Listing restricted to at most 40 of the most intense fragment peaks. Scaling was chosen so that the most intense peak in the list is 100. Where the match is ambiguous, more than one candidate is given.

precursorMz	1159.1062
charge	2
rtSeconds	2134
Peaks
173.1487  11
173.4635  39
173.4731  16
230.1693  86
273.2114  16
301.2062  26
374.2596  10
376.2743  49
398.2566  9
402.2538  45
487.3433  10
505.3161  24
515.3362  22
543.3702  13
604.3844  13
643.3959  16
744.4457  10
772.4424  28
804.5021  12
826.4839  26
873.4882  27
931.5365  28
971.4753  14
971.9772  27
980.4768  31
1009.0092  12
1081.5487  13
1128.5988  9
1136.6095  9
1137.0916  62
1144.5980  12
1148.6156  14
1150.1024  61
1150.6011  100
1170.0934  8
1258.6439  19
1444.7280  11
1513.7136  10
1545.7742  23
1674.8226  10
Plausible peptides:
1. [TMT6plex]-ATIQETWTAMESLVEK[TMT6plex] with a sodium ion in place of a proton (+21.982 Da) (unlocalised)	0.90
From protein: NAD(P)H-dependent D-xylose reductase-like protein (CTHT_0056950, G0SCE7)
Precursor neutral mass: 2316.198 Da
Annotation: intact tag 230.1693; a1 273.2114; b1 301.2062; a2 374.2596; y1 376.2743; b2 402.2538; a3 487.3433; y2 505.3161; b3 515.3362; y3 604.3844; b4 643.3959; a5 744.4457; b5 772.4424; y5 804.5021; b6 873.4882; y15++ 1009.0092; p-H2O++ 1150.1024; p-NH3++ 1150.6011; y9 1258.6439; y10 1444.7280; b11 1513.7136; y11 1545.7742; y12 1674.8226

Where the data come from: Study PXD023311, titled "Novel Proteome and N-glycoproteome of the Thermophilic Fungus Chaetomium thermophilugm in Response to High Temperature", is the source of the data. organism=Thermochaetoides thermophila. The sample: strain: CGMCC 3.17990; material: mycelium; medium: CCM medium; time: 3 days growth; temperature: 30, 50 and 55 °C mixed in one TMT set; fraction: 6. The protease here was trypsin. Mass spectrometer: Q Exactive Plus. Fragmentation method: HCD.